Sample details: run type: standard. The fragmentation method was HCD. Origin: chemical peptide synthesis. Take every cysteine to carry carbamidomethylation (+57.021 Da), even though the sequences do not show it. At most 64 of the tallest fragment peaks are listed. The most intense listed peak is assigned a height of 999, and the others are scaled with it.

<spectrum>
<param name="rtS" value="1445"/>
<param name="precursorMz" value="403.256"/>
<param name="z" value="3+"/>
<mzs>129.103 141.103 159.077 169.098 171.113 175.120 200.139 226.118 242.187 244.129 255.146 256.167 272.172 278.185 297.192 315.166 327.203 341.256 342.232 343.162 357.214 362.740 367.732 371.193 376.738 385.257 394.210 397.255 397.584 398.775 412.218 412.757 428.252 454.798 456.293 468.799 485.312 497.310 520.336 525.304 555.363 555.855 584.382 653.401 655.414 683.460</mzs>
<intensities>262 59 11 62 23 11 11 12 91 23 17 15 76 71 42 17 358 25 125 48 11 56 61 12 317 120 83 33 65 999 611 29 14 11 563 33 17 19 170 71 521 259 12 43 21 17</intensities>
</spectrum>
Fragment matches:
- y1, 175.120
- y2, 272.172
- y3, 385.257
- y4, 456.293
- y5, 555.363
- y5^2, 278.185
- y6, 683.460
- y6^2, 342.232
- y7^2, 398.775
- y9^2, 520.336
- y10^2, 555.855
- b2, 169.098
- b3, 297.192
- b4, 412.218
- b5, 525.304
- b6, 653.401
- b6^2, 327.203
- b7^2, 376.738
- b9^2, 468.799
- y2-NH3, 255.146
- b4-H2O, 394.210
- b7-H2O^2, 367.732
- a2, 141.103
- a5, 497.310
- parent-H2O^3, 397.255
- parent-NH3^3, 397.584
- internal VA, 171.113
- internal AK, 200.139
- internal IK, 242.187
- internal KD, 244.129
- internal AKD, 315.166
- internal IKV, 341.256
- internal KDI, 357.214
- internal AKDI, 428.252
- internal KDIK, 485.312
Candidates, best first:
* PAKDIKVALPR: 99%
Formula: C55H98N16O14; Intensity explained: 91%